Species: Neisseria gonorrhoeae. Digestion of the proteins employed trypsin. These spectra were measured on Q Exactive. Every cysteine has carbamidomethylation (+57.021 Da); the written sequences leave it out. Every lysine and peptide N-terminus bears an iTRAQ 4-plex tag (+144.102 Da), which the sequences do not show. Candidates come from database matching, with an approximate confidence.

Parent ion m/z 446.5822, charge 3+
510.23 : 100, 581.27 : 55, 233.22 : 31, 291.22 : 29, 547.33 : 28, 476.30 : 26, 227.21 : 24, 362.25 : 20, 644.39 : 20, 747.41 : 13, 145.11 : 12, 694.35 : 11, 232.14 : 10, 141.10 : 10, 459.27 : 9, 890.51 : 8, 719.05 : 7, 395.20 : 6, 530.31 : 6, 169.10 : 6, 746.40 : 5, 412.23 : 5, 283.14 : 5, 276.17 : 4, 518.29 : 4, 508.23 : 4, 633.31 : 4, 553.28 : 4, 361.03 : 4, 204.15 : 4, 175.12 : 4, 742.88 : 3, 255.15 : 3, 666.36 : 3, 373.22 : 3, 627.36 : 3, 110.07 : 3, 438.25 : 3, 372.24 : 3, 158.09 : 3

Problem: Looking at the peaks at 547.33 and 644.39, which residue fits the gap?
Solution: A residue mass of 97.05, that of proline (P), matches the observed gap of 97.06.

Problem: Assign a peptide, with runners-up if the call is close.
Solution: SYDALPANAK (secure)

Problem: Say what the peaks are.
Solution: {"PA-CO internal": 141.10, "tag ion": 145.11, "PA internal": 169.10, "a1": 204.15, "b1": 232.14, "PAN internal": 283.14, "y1": 291.22, "y2": 362.25, "b2": 395.20, "y3-NH3": 459.27, "y3": 476.30, "b3": 510.23, "y4-NH3": 530.31, "y4": 547.33, "a4": 553.28, "b4": 581.27, "y5-NH3": 627.36, "y5": 644.39, "a5": 666.36, "b5": 694.35}

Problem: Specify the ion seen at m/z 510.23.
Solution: m/z 510.23 represents b3, namely the first 3 residues (SYD), charge 1+.

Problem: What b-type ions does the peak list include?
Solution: b1, b2, b3, b4 and b5.